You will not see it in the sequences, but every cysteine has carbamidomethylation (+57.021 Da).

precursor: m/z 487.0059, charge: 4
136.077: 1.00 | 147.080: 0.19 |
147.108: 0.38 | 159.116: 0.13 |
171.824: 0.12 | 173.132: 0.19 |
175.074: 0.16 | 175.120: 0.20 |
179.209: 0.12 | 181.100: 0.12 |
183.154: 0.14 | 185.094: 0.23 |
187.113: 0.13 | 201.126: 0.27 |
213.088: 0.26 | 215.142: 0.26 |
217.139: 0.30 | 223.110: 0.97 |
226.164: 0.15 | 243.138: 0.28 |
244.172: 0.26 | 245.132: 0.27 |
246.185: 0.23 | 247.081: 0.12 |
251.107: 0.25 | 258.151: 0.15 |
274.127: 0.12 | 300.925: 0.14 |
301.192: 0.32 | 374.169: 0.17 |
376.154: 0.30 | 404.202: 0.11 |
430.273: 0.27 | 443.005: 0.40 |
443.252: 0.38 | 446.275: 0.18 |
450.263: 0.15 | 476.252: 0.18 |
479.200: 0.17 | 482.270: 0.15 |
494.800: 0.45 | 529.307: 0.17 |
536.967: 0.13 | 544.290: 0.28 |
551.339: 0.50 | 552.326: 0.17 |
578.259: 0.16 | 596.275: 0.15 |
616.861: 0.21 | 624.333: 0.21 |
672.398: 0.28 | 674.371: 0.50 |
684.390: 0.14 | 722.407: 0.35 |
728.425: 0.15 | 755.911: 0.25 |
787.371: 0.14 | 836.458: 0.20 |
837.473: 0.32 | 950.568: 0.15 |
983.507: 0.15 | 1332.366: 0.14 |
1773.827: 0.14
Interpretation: SYSPYDMLESIRKEVK, confident, 99%
Modifications: none; Molecular formula: C86H137N21O28S; Theoretical neutral mass: 1943.9663 Da; Precursor mass error: +14.5 ppm; Intensity explained: 35%; Backbone bonds with an ion: 8 of 15; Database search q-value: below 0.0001; Precursor neutral mass: 1943.994 Da
Assigned peaks:
- imm. Y, 136.08
- a2, 223.11
- y2, 246.19
- b2, 251.11
- internal-PYD, 376.15
- y7²⁺, 430.27
- internal-LESI, 443.25
- y8²⁺, 494.80
- y9²⁺, 551.34
- y10²⁺, 616.86
- y11²⁺, 674.37
- y12²⁺, 755.91

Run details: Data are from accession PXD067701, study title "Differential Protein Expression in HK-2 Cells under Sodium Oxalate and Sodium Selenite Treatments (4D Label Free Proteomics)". Source species: Homo sapiens. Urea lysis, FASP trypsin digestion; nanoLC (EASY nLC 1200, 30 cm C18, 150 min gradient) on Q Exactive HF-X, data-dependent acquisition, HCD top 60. Recorded for this sample: strain: HK-2; material: cells; treatment: sodium oxalate. The protein sample was treated with trypsin for digestion. Fragmentation method: HCD.